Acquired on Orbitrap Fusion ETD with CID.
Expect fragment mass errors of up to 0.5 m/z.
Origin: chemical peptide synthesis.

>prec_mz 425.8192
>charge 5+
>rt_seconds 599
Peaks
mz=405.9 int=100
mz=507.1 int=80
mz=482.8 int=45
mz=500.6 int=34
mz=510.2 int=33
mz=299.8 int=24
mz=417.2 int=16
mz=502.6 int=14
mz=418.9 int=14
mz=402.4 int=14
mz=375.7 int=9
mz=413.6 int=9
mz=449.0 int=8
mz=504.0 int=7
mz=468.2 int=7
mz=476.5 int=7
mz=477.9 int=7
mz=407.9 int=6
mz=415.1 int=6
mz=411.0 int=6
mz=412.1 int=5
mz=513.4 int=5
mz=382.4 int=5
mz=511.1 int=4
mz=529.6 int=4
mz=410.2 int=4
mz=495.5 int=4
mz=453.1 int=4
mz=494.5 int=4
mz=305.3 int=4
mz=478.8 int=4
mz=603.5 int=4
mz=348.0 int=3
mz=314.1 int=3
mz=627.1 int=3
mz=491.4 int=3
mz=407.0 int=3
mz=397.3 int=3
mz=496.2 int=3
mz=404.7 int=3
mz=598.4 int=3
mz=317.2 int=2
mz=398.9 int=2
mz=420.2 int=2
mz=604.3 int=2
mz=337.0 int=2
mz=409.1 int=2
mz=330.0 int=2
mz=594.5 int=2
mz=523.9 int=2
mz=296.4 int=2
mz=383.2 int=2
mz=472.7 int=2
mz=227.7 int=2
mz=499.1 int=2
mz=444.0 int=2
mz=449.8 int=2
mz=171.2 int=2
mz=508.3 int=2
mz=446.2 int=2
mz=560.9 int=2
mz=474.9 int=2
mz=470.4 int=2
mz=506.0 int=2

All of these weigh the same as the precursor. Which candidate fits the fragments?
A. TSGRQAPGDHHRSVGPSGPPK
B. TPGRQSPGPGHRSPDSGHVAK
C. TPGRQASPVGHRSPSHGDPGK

It's B: TPGRQSPGPGHRSPDSGHVAK. Matched fragment ions of the b and y series: 11 for A, 18 for B and 9 for C.

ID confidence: confident, 98%
Annotated peaks: 299.8: y6(2+), 317.2: y3, 405.9: y8(2+), 500.6: y15(3+), 510.2: b15(3+), 598.4: y6